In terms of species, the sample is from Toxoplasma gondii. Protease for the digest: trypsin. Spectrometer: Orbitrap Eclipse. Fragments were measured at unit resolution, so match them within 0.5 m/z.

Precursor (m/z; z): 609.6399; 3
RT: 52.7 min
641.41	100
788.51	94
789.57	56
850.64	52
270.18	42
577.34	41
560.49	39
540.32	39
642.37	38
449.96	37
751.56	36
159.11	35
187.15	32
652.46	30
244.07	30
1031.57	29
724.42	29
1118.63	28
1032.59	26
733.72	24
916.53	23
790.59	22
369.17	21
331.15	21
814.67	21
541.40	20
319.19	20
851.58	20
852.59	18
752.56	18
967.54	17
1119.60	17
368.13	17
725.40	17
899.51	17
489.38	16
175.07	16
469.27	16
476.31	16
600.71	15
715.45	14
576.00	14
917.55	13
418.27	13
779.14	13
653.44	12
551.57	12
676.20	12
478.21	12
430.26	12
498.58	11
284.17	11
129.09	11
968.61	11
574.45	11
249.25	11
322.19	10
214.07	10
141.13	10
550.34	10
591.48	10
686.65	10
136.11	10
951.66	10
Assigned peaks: 175.07 y(1); 418.27 y(3); 715.45 y(6); 814.67 y(7); 951.66 y(8); 476.31 y(8) 2+; 676.20 y(12) 2+; 733.72 y(13) 2+; 249.25 b(2); 489.38 y(4) or y(13) 3+
Suggested sequence: TM[+15.9949]IDGNEVHVIIAQDR
Posterior probability: 90%
Could also be: none
Calculated monoisotopic mass: 1825.8992 Da; Mass error: -0.8 ppm; From protein: RNA recognition motif-containing protein (TGME49_270640, S8F4M6); Residues: 69-84